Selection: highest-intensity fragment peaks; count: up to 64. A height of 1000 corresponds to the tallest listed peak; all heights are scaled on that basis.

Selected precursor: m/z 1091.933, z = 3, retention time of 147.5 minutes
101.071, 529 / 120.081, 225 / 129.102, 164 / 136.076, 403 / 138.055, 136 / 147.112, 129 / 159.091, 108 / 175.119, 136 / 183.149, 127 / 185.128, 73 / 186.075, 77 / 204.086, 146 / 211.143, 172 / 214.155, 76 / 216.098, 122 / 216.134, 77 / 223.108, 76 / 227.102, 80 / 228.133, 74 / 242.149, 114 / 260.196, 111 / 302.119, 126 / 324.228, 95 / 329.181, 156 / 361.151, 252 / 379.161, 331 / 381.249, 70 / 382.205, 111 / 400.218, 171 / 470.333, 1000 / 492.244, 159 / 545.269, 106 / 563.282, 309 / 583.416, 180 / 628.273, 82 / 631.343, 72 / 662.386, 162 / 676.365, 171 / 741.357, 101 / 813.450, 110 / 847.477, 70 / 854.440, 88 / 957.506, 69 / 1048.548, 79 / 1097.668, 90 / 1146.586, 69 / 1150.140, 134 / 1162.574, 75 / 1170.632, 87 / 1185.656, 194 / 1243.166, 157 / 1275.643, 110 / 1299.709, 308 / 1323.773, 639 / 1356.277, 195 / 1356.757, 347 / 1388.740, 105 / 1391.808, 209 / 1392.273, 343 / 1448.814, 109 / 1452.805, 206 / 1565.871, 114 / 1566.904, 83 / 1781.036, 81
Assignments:
147.112: y1 +K
260.196: y2 +L
470.333: y4 +PL
583.416: y5 +L
1097.668: y9
1323.773: y11 +PE
662.386: y11++
1452.805: y12 +E
1781.036: y15 +SKL
1150.140: y20++
1185.656: y21++ +A
1243.166: y22++ +D
1299.709: y23++ +L
379.161: b3 +YSQ
492.244: b4 +L
563.282: b5 +A
676.365: b6 +I
129.102: y1-H2O
361.151: b3-H2O
545.269: b5-H2O
957.506: b9-H2O
1162.574: b11-NH3
1275.643: b12-H2O
223.108: a2
183.149: int. LP-CO
185.128: int. LA
211.143: int. LP
214.155: int. QL-CO
216.098: int. SQ
216.134: int. SK
227.102: int. EP
242.149: int. QL
324.228: int. ILP
329.181: int. SQL
400.218: int. SQLA
628.273: int. PELC(+57.02)Q
741.357: int. PELC(+57.02)QI
101.071: Q immonium
120.081: F immonium
136.076: Y immonium
Assignment: YSQLAILDAGFNSISKLEPELC(+57.02)QILPLLK [99%]
Modified residues: carbamidomethylation on C22; Formula: C150H245N35O44S; Theoretical neutral mass: 3272.7730 Da; Intensity explained: 72%; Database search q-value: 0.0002; From protein: Toll-like receptor 3 (Tlr3, Q99MB1); Position in protein: 75-103; Taxon: Mus musculus; Observed mass: 3272.777 Da; Order not fixed by the main ion series: Y1-Q3, G10-I14, S15-L17, P19-E20, L21-I24, P26-L27

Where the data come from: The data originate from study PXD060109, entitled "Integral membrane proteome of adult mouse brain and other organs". organism=Mus musculus. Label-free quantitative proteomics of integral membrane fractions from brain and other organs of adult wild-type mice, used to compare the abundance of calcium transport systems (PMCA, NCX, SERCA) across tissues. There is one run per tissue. The sample: genotype: wild type; material: intestine; extract: integral membrane fraction (carbonate-extracted); time: adult. Digestion was done with trypsin.